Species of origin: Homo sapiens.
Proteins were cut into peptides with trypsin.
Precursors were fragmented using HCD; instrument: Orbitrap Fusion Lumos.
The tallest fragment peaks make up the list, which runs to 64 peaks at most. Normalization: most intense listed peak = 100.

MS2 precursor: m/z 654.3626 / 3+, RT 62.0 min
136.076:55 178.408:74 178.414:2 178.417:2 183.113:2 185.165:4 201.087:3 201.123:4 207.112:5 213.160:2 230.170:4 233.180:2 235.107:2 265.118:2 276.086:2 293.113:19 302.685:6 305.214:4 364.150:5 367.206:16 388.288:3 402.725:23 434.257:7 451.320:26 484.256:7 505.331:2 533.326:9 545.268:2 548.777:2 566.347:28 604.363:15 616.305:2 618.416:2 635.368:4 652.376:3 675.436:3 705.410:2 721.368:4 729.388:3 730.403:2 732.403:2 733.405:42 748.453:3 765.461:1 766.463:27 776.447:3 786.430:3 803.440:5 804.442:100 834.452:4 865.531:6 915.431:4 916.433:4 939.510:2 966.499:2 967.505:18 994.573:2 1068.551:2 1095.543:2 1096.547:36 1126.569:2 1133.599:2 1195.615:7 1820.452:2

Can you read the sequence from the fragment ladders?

Converting the precursor at m/z 654.3626 (3+) to neutral mass gives 1960.066 Da.

From the C-terminus, the y series, with water plus one proton (19.018) as its origin:
y1 451.320: +432.302 = K(+304.21)
y2 566.347: +115.027 = D
y4 766.463: +200.116 = a gap that could be L/I + S, or T + V
y5 865.531: +99.068 = V
y6 994.573: +129.042 = E
Final y -> MH+: 966.50 = a gap, left open

The b series goes from the N-terminus, and its starting value is a proton (1.007):
b1 434.257: +433.250 = E with the terminal +304.21
b2 533.326: +99.069 = V
b3 604.363: +71.037 = A
b4 733.405: +129.042 = E
b5 804.442: +71.037 = A
b6 967.505: +163.063 = Y
b7 1096.547: +129.042 = E
b8 1195.615: +99.068 = V

These singly charged ions give only part of the sequence: [+304.2071]-EVAEAYEV[gap 200.116]DK[+304.2071].

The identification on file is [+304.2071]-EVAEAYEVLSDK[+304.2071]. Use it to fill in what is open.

200.116 = LS (calculated 200.116)
Total: 1960.065 Da calculated, 1960.066 Da from the precursor.

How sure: high, 99%
Peak assignments: 451.32 y(1) | 566.35 y(2) | 766.46 y(4) | 865.53 y(5) | 994.57 y(6) | 434.26 b(1) | 533.33 b(2) | 604.36 b(3) | 733.41 b(4) | 804.44 b(5) | 967.51 b(6) | 1096.55 b(7) | 1195.62 b(8) | 635.37 y(3)-H2O | 748.45 y(4)-H2O | 786.43 b(5)-H2O | 505.33 a(2) | 705.41 a(4) | 776.45 a(5) | 939.51 a(6) | 1068.55 a(7) | 183.11 internal LS-H2O | 185.17 internal VL-CO | 201.09 internal AE | 201.12 internal LS | 207.11 internal AY-CO | 213.16 internal VL | 235.11 internal AY | 265.12 internal YE-CO | 293.11 internal YE | 364.15 internal EAY | 136.08 Imm-Y | 305.21 whole tag